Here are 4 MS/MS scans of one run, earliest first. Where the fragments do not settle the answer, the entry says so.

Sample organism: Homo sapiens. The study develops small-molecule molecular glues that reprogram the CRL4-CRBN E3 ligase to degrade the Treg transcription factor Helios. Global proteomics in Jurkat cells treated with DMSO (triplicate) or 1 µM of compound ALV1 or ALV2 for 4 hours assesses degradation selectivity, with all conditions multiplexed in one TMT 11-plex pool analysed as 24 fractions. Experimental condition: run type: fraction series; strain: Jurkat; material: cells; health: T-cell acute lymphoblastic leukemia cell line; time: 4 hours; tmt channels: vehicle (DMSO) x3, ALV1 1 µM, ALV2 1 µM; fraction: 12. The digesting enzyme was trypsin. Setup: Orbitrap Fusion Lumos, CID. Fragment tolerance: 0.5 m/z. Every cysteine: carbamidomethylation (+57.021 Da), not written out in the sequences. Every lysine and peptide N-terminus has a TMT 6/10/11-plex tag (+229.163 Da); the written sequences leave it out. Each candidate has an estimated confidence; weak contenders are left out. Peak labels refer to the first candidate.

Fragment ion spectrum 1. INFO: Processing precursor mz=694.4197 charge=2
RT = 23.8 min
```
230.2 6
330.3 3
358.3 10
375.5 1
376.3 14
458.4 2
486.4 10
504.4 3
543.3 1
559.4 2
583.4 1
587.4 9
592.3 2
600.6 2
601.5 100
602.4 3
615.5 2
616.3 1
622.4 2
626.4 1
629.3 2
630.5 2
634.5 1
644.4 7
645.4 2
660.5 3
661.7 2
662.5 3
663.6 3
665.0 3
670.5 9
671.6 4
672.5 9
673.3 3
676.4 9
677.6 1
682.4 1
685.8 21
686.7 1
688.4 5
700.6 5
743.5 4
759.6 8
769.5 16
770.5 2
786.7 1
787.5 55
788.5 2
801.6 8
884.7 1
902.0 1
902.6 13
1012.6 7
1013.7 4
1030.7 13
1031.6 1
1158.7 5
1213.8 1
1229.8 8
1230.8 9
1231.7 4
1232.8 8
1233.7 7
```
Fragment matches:
330.3 a1
358.3 b1
376.3 y1
458.4 a2
486.4 b2
504.4 y2
559.4 a3
587.4 b3
601.5 y3
602.4 y3 isotope
660.5 a4
670.5 b4-H2O
671.6 b4-H2O isotope
685.8 parent-H2O 2+
688.4 b4
700.6 y4
759.6 a5
769.5 b5-H2O
787.5 b5
788.5 b5 isotope
801.6 y5
902.6 y6
1030.7 y7
1031.6 y7 isotope
Possible identities: {"QQTTVPQK": "probable"}
Chemical formula: C55[13C]8H108N14[15N]2O18; Precursor mass error: +0.9 ppm; Precursor neutral mass: 1386.825 Da; Order not fixed by the main ion series: none

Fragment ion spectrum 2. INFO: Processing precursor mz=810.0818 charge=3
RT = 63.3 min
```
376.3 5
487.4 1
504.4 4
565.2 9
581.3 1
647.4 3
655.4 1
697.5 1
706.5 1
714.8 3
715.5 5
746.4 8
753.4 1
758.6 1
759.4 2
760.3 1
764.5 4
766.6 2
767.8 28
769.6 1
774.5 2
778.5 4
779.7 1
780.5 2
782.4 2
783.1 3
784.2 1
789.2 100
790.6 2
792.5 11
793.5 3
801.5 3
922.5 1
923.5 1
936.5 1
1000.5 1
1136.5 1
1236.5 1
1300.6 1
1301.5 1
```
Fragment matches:
376.3 y1
565.2 y8 2+
647.4 y4
714.8 y11 2+
Possible identities: {"M[Oxidation]METM[Oxidation]DQGDVIIRPSSK": "outside chance", "M[Oxidation]M[Oxidation]ETMDQGDVIIRPSSK": "outside chance", "MM[Oxidation]ETM[Oxidation]DQGDVIIRPSSK": "outside chance"}
Too few site-determining ions to place the modification firmly.
Precursor neutral mass: 2427.224 Da

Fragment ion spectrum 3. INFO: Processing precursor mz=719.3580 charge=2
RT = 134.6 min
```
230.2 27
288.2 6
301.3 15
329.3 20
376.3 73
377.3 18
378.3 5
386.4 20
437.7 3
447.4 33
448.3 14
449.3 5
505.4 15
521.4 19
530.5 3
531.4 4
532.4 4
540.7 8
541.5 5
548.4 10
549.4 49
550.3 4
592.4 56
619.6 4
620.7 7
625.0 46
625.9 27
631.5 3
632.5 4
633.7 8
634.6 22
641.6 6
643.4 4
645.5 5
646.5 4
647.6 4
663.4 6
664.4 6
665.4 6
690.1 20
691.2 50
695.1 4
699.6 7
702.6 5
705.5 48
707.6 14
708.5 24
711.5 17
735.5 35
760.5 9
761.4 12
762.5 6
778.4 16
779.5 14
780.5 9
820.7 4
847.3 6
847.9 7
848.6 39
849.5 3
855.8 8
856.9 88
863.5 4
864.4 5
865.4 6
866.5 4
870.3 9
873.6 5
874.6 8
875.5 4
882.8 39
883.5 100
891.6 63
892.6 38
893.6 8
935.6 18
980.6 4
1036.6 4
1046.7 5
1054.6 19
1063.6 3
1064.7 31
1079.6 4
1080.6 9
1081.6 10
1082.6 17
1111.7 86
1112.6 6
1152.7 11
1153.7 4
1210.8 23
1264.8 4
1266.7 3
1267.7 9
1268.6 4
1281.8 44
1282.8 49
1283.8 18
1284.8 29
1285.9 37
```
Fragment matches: no ion series assigned
Possible identities: no reliable match
Precursor neutral mass: 1436.701 Da

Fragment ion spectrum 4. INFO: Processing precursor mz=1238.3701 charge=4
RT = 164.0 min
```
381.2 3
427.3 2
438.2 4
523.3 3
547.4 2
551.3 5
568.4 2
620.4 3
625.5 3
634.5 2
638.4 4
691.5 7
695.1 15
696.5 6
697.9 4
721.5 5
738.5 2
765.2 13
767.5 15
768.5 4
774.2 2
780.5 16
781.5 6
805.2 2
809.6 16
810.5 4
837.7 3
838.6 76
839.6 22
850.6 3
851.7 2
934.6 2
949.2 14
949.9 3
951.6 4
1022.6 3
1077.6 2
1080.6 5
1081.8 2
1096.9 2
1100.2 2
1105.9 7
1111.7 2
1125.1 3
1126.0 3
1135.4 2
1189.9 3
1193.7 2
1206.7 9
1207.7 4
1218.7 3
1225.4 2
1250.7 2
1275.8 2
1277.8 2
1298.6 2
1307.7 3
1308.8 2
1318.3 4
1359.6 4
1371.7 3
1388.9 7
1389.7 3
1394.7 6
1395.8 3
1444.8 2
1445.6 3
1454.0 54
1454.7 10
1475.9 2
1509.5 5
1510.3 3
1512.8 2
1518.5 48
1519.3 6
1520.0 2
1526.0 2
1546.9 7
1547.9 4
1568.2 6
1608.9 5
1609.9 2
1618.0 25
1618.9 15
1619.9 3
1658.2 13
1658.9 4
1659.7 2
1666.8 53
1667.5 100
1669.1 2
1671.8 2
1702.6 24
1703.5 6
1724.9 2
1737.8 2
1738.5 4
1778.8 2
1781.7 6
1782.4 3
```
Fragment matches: no ion series assigned
Possible identities: unassigned
Precursor neutral mass: 4949.451 Da